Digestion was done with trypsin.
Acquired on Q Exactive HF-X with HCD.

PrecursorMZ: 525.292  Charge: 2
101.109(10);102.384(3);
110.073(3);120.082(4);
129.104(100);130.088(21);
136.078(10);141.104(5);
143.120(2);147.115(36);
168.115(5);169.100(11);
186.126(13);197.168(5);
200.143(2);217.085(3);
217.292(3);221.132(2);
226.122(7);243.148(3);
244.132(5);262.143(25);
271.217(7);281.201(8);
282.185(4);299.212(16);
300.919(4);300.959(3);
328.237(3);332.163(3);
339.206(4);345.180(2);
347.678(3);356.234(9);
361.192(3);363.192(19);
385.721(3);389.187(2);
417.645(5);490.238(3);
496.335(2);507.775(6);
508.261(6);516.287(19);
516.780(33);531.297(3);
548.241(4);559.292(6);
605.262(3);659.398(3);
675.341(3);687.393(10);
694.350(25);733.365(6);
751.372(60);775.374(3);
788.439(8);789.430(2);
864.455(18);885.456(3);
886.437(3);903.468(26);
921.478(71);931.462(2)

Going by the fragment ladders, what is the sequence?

The precursor ion at m/z 525.292 carries charge 2+, so its neutral mass is 1048.569 Da.

y series | from C-terminus | start H2O + H+ (19.018):
y1 147.115: +128.097 = K
y2 262.143: +115.028 = D
y3 363.192: +101.049 = T
y ion 694.350: +331.158 = residues left unassigned
y ion 751.372: +57.022 = G
y ion 864.455: +113.083 = L/I
y ion 921.478: +57.023 = G
Whole peptide (MH+) minus the last y ion: 128.10 = K

b series | from N-terminus | start H+ (1.007):
b2 186.126: +185.119 = a gap (could be G + K, in either order)
b3 299.212: +113.086 = L/I
b4 356.234: +57.022 = G
b ion 687.393: +331.159 = residues left unassigned
b ion 788.439: +101.046 = T
b ion 903.468: +115.029 = D
From the end of the b ladder to the whole peptide (MH+, less water): 128.10 = K

Combined: KGLG[gap 331.159]TDK. These steps give only the mass of each gap. Mass does not tell L from I, so L stands for either.

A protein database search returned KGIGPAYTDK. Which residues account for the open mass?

Gap 331.159 -> PAY (331.153)
Whole peptide: calculated 1048.555 Da, measured 1048.569.

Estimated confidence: almost certain
Fragment matches: 147.115 y1, 262.143 y2, 363.192 y3, 694.350 y6, 347.678 y6++, 751.372 y7, 864.455 y8, 921.478 y9, 186.126 b2, 299.212 b3, 356.234 b4, 687.393 b7, 788.439 b8, 903.468 b9, 129.104 y1-H2O, 130.088 y1-NH3, 244.132 y2-H2O, 345.180 y3-H2O, 733.365 y7-H2O, 168.115 b2-H2O, 169.100 b2-NH3, 281.201 b3-H2O, 282.185 b3-NH3, 339.206 b4-NH3, 385.721 b8-H2O++, 885.456 b9-H2O, 886.437 b9-NH3, 101.109 a1, 271.217 a3, 328.237 a4, 659.398 a7, 516.287 precursor-H2O++, 516.780 precursor-NH3++, 217.085 internal TD, 226.122 internal GPA, 332.163 internal PAY, 389.187 internal GPAY, 548.241 internal PAYTD, 136.078 imm(Y)